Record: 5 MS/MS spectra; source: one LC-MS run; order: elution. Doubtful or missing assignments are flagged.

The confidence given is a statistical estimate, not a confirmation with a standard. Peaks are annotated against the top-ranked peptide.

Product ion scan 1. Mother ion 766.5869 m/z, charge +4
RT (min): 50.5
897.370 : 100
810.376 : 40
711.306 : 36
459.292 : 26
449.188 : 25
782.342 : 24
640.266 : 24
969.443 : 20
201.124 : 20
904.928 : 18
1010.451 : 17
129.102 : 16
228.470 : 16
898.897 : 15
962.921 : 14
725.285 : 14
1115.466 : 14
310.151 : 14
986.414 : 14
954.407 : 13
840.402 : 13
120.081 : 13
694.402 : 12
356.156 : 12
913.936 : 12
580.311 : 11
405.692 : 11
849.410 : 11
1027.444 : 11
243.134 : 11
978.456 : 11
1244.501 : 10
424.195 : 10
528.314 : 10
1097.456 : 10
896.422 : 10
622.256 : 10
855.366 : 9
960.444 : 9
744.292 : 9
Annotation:
m/z 459.29: y4
m/z 810.38: y7 +PSS(+79.97)
m/z 405.69: y7^2
m/z 962.92: y16^2
m/z 1027.44: y17^2 +E
m/z 310.15: b3 +TAH
m/z 424.20: b4 +N
m/z 640.27: b6 +SE
m/z 711.31: b7 +A
m/z 356.16: b7^2
m/z 782.34: b8 +A
m/z 897.37: b9 +D
m/z 449.19: b9^2
m/z 1010.45: b10 +L
m/z 129.10: y1-H2O
m/z 528.31: y5-H3PO4
m/z 849.41: y15-H3PO4^2
m/z 913.94: y16-H3PO4^2
m/z 954.41: y16-NH3^2
m/z 978.46: y17-H3PO4^2
m/z 622.26: b6-H2O
m/z 243.13: int LE
m/z 120.08: immonium F
Top hit: TAHNSEAADLEESFNEHELEPSS(+79.97)PKSK
ID confidence: fairly high, 85%
Theoretical neutral mass: 3062.3142 Da | Error: +1.4 ppm | Observed mass: 3062.318 Da

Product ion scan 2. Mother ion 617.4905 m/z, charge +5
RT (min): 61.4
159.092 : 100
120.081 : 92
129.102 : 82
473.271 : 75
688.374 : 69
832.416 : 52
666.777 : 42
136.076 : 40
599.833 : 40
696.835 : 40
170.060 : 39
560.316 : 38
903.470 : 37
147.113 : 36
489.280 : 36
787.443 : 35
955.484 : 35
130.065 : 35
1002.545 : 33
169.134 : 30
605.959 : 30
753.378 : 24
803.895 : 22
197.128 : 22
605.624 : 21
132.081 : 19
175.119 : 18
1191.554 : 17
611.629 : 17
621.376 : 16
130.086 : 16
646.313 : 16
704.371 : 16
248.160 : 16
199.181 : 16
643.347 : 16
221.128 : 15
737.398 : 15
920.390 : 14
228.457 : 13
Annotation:
m/z 147.11: y1 +K
m/z 704.37: y6
m/z 832.42: y7 +Q
m/z 903.47: y8 +A
m/z 1002.55: y9 +V
m/z 599.83: y11^2 +PV
m/z 643.35: y12^2 +S
m/z 221.13: b4^2
m/z 228.46: b6^3 +NQ
m/z 129.10: y1-H2O
m/z 130.09: y1-NH3
m/z 120.08: immonium F
m/z 136.08: immonium Y
Top hit: SKD(-18.01)KNQCCPICNM(+15.99)TFSSPVVAQSHYLGK
ID confidence: very low, 10%
Alternatives: S(-18.01)KDKNQCCPICNM(+15.99)TFSSPVVAQSHYLGK [very low, 10%]; SKDKNQCCPICNM(+15.99)T(-18.01)FSSPVVAQSHYLGK [very low, 10%]; SKDKNQCCPICNM(+15.99)TFS(-18.01)SPVVAQSHYLGK [very low, 10%]
Observed mass: 3082.416 Da

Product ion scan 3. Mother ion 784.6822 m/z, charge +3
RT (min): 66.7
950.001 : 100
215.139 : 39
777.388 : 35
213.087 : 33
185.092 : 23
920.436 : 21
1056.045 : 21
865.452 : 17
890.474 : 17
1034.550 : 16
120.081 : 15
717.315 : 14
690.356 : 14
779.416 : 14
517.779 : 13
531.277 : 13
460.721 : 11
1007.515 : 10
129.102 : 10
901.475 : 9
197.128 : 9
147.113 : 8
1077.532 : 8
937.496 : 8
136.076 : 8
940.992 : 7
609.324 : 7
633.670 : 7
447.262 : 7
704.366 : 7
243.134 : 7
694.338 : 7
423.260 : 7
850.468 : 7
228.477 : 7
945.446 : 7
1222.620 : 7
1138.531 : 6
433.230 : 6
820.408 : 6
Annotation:
m/z 147.11: y1 +K
m/z 531.28: y5
m/z 694.34: y6 +Y
m/z 920.44: y8 +PE
m/z 460.72: y8^2
m/z 129.10: y1-H2O
m/z 717.32: b7-H3PO4
m/z 120.08: immonium F
m/z 136.08: immonium Y
Top hit: S(+79.97)SSERSTPPYLFPEYPEASK
ID confidence: very low, 30%
Alternatives: SSSERST(+79.97)PPYLFPEYPEASK [very low, 25%]; SSSERS(+79.97)TPPYLFPEYPEASK [very low, 10%]; SS(+79.97)SERSTPPYLFPEYPEASK [very low, 10%]
Observed mass: 2351.025 Da

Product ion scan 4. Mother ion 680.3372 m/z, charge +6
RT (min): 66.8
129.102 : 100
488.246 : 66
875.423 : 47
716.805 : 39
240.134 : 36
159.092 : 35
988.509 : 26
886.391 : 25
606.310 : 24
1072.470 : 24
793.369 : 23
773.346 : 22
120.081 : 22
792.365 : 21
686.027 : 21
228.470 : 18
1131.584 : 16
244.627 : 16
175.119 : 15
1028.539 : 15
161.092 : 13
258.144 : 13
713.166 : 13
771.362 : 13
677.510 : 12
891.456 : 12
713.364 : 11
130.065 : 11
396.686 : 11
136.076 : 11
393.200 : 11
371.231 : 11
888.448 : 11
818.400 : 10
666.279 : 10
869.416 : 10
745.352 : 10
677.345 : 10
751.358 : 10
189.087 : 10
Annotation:
m/z 175.12: y1 +R
m/z 488.25: y4 +PSE
m/z 244.63: y4^2
m/z 888.45: y8
m/z 606.31: y11^2 +HSV
m/z 258.14: b2 +EK
m/z 751.36: b20^3
m/z 875.42: b23^3 +MLQ
m/z 240.13: b2-H2O
Top hit: EKEEPVVRETGEVVDCHLSDMLQQLHSVNASKPSER via the M+1 peak
ID confidence: low, 60%
Observed mass: 4075.980 Da (M+1 peak)

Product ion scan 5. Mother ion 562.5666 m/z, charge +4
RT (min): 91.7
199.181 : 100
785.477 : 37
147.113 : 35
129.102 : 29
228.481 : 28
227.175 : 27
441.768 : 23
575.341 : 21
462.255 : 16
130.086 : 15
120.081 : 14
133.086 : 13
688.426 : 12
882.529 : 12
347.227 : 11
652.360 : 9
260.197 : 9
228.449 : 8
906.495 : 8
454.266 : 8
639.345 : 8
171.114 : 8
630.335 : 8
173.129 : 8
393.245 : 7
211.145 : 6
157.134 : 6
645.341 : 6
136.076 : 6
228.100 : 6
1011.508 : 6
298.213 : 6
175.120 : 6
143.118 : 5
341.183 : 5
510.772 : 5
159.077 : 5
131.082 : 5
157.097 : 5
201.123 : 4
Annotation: no assignments
Top hit: no peptide assigned
Observed mass: 2246.237 Da

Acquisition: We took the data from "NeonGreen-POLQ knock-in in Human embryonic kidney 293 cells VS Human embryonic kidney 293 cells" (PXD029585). Taxon: Homo sapiens. Pull-down of endogenously NeonGreen-tagged DNA polymerase theta (Polθ) from nuclear extracts of HEK-293T knock-in cells to identify its binding partners, compared with the same beads incubated in extracts of untagged parental HEK cells. The study addresses how Polθ repairs DNA double-strand breaks in mitosis and interacts with homologous recombination proteins; three independent experiments were analysed. Experimental condition: strain: HEK-293T; material: nuclear extract; extract: mNeonGreen-Trap immunoprecipitation. Enzyme used for proteolysis: trypsin. Spectra from Orbitrap Exploris 480, fragmentation method HCD.